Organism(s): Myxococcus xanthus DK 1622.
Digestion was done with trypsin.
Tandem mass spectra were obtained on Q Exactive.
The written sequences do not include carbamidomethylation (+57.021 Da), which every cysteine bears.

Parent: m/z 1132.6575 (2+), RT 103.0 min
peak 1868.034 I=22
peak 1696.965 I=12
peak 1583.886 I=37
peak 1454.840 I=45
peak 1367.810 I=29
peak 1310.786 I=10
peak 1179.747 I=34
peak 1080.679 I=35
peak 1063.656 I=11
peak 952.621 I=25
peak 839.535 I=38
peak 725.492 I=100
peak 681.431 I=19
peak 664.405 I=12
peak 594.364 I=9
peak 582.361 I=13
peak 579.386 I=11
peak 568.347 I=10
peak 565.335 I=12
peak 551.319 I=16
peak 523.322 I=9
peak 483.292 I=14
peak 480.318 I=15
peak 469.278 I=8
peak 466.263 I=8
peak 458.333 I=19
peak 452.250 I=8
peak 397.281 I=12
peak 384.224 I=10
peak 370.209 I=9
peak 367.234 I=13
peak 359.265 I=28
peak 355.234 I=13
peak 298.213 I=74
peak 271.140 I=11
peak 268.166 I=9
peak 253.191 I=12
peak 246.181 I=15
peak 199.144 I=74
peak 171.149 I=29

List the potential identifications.
VVVVGNLESGMVQLNPGLVIVK
Confidence: confident

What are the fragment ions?
171.149 is a2, 199.144 is b2, 246.181 is y2, 268.166 is internal PGL, 271.140 is internal VGN, 298.213 is b3, 355.234 is internal VVVG, 359.265 is y3, 367.234 is internal PGLV, 370.209 is internal VVGN, 384.224 is internal VGNL, 397.281 is b4, 458.333 is y4, 480.318 is internal PGLVI, 551.319 is b6-NH3, 568.347 is b6, 579.386 is internal PGLVIV, 664.405 is b7-NH3, 681.431 is b7, 725.492 is y7, 839.535 is y8, 952.621 is y9, 1063.656 is y10-NH3, 1080.679 is y10, 1179.747 is y11, 1310.786 is y12, 1367.810 is y13, 1454.840 is y14, 1583.886 is y15, 1696.965 is y16, 1868.034 is y18

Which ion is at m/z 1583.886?
m/z 1583.886 represents y15, namely the last 15 residues (ESGMVQLNPGLVIVK), charge 1+.